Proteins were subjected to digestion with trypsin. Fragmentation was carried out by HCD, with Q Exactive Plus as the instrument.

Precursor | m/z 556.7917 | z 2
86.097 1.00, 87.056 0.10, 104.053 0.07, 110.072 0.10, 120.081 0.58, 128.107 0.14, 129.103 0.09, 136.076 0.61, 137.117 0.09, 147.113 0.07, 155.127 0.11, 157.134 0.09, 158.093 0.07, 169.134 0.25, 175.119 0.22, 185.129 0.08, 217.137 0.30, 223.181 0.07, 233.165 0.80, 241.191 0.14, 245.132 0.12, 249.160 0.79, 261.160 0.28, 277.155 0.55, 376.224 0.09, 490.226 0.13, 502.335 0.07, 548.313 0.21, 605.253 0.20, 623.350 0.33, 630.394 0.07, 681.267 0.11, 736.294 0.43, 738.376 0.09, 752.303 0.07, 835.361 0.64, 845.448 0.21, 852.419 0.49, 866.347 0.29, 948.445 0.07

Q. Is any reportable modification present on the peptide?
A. Yes, the following: a heavy SILAC label on K9.

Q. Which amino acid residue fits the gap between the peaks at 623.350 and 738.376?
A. Observed difference: 115.026. Matching residue: aspartate (D). Residue mass: 115.027.

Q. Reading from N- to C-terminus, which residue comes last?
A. K, that is, lysine.

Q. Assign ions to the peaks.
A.
155.13 y_1
623.35 y_5
738.38 y_6
852.42 y_7
261.16 b_2
490.23 b_4
137.12 y_1-H2O
233.17 a_2
86.10 imm L/I
87.06 imm N
120.08 imm F

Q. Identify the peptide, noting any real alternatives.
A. FINDPEEIK[Label:13C(6)15N(2)] (prob. 99%)

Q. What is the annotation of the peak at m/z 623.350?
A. The signal at m/z 623.350 is annotated y_5: the last 5 residues (PEEIK), charge 1+.

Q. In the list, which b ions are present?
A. b2 and b4.

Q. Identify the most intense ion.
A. Identity of m/z 86.097: imm L/I - the immonium ion of leucine or isoleucine.

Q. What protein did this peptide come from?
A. Glutathione synthetase (Gss2, Q86B44), residues 399 to 407; number of other genes with the same peptide: 2.